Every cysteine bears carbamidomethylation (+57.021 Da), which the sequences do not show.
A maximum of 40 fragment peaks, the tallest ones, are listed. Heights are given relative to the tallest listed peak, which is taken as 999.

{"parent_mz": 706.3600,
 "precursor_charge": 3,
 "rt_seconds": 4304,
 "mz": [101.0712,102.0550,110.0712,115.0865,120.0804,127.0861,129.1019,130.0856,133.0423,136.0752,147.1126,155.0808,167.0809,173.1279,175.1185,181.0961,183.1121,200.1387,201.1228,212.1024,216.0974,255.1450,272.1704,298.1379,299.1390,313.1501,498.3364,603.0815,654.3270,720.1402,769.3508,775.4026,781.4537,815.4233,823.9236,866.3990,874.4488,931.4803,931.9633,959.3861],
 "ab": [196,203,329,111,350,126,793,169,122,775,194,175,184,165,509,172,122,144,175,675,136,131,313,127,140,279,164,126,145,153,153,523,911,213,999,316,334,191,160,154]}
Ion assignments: 175.1185: y1, 272.1704: y2, 498.3364: y4, 781.4537: y7, 775.4026: y14++, 823.9236: y15++, 874.4488: y16++, 931.4803: y17++, 255.1450: y2-NH3, 313.1501: internal PNT, 102.0550: immonium E
Possible identities:
* ASPNTPPGRVDEN[Deamidated]GPELLPR [highly likely, 90%]
Modifications: deamidation on N13
Calculated monoisotopic mass: 2116.0549 Da
Precursor mass error: +1.5 ppm
Matched intensity: 40%
Protein match: Stalled ribosome sensor GCN1 (GCN1, Q92616)
Residues: 1018-1037
Organism: Homo sapiens

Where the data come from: The origin of the sample is Homo sapiens. Experimental condition: material: peripheral blood mononuclear cells; treatment: untreated control; extract: nuclear proteins; method: Q Exactive LC-MS/MS. Peptides were produced with trypsin as the protease. The technique used to fragment the peptides was HCD.